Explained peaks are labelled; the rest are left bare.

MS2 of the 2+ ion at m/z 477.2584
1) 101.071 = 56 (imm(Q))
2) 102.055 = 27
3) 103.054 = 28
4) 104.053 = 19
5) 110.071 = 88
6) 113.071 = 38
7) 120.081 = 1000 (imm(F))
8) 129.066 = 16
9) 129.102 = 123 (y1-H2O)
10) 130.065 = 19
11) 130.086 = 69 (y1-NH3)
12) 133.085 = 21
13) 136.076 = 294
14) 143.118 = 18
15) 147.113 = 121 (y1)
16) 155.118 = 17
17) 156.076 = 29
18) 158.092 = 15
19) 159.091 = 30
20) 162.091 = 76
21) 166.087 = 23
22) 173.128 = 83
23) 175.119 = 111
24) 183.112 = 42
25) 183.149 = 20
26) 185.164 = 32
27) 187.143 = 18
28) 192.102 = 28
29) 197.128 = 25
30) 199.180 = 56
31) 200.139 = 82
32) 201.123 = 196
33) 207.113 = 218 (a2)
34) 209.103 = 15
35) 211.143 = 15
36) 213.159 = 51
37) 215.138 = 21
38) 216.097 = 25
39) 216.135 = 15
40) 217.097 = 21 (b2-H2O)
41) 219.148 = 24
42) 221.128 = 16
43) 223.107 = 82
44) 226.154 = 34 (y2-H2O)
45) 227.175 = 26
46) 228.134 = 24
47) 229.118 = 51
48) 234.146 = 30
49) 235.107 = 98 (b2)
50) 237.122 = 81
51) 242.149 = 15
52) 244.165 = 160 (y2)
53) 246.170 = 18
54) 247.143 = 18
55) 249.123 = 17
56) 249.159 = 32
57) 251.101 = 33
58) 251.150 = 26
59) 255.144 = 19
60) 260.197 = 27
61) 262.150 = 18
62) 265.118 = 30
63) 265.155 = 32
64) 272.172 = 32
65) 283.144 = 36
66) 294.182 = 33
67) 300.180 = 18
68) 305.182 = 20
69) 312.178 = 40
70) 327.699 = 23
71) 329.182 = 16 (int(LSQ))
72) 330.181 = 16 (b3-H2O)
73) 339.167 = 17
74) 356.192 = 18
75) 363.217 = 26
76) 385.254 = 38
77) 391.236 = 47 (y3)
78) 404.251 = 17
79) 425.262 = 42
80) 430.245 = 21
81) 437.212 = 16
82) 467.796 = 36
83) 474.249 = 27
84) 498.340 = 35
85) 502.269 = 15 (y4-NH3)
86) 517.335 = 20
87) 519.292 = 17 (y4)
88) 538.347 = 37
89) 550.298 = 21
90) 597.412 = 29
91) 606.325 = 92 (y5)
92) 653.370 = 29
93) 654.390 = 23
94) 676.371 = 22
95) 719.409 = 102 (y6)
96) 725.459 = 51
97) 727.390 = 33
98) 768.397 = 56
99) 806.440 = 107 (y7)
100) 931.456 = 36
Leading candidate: FSLSQFPK (confidence 99%)
Modified residues: none | Molecular formula: C46H68N10O12 | Precursor mass error: +0.4 ppm | Backbone bonds with an ion: 7 of 7 | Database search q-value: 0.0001 | Observed mass: 952.502 Da | Stretches of unproven order: none
Probable co-eluting peptide: FSYTYDDLIHR (3+), giving 175.119 = y1, 312.178 = y2, 425.262 = y3, 538.347 = y4, 653.370 = y5, 768.397 = y6, 931.456 = y7

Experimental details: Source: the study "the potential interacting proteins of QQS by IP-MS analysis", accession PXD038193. Derived from Arabidopsis thaliana. Sample conditions: material: anthers; time: flower stage 12-15; genotype: QQS overexpression (35S:QQS-GFP); extract: anti-GFP immunoprecipitation. The proteins had been digested by trypsin. Peptides were fragmented with HCD and the spectra were recorded on LTQ.